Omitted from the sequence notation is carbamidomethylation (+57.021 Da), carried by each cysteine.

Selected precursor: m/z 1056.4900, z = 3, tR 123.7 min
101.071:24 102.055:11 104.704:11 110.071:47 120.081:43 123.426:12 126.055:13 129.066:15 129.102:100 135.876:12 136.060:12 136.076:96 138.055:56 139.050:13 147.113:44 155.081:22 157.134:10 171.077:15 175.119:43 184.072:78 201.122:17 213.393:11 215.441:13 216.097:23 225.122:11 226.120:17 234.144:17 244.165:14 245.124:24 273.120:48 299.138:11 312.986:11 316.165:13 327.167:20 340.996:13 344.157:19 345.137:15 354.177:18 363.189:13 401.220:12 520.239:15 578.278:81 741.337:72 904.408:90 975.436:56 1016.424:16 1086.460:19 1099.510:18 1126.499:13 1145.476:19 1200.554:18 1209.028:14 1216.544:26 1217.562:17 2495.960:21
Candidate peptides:
- GSGAVAEGNRTEAGSQDYSLLQAYYSQESK isolated at M+1 (70%)
- GSGAVAEGNRTEAGSQDYSLLQ[+0.9840]AYYSQESK (15%)
From protein: Nonsense-mediated mRNA decay factor SMG8 (SMG8, Q8ND04) | Location: 118-147 | Neutral mass: 3166.448 Da (M+1 peak)
Fragment ions (best match):
147.113 y1 +K
234.144 y2 +S
363.189 y3 +E
578.278 y5 +SQ
741.337 y6 +Y
904.408 y7 +Y
975.436 y8 +A
273.120 b4
1200.554 b13
129.102 y1-H2O
1086.460 y9-NH3
184.072 b3-H2O
354.177 b5-H2O
245.124 a4
129.066 internal GA
201.122 internal SL
216.097 internal SQ
344.157 internal AGSQ
101.071 imm(Q)
102.055 imm(E)
136.076 imm(Y)

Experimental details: The analysed material came from Homo sapiens. Digestion of the proteins employed trypsin. Fragmentation used: HCD.